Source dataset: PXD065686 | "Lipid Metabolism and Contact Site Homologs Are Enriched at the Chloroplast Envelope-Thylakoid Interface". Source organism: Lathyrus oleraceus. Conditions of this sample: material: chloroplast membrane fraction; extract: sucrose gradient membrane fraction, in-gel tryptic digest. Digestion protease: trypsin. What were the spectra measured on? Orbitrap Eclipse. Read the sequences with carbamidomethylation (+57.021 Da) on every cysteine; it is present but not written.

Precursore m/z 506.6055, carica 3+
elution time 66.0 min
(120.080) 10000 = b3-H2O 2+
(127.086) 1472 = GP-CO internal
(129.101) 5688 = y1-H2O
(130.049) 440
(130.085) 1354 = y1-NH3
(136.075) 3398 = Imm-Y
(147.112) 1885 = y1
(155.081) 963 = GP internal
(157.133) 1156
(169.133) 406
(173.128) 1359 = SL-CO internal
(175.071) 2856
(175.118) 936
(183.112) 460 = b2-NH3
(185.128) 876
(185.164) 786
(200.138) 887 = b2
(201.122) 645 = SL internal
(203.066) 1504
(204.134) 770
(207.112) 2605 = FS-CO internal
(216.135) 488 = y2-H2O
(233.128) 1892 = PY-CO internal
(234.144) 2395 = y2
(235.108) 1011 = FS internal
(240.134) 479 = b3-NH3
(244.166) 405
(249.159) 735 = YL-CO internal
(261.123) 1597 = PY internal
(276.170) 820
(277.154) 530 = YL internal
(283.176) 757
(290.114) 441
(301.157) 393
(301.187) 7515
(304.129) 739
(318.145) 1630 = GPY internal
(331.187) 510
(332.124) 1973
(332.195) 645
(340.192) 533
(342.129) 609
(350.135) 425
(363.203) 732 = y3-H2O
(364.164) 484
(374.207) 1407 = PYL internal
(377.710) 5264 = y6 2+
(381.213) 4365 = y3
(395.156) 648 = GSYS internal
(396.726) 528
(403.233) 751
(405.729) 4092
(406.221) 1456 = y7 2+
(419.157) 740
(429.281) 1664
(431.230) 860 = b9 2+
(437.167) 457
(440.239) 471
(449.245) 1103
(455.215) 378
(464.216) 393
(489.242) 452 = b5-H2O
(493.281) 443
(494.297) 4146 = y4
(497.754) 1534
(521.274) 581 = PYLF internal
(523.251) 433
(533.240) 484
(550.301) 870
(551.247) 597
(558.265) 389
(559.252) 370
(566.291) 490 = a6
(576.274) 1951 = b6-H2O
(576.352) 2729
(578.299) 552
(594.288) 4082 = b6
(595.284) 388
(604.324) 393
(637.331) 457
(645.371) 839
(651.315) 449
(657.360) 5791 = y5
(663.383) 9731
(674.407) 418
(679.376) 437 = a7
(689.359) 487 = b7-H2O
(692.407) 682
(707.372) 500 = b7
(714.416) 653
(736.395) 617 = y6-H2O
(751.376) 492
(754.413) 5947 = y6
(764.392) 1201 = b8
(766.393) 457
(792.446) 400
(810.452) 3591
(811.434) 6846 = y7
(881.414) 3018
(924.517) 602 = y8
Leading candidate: AKGSYSLGPYLFSK
Certainty: 0.99
Theoretical neutral mass: 1516.7926 Da | Error: +1.4 ppm | Share of listed intensity explained: 57% | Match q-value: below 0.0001 | Order not fixed by the main ion series: A1-K2, G3-S6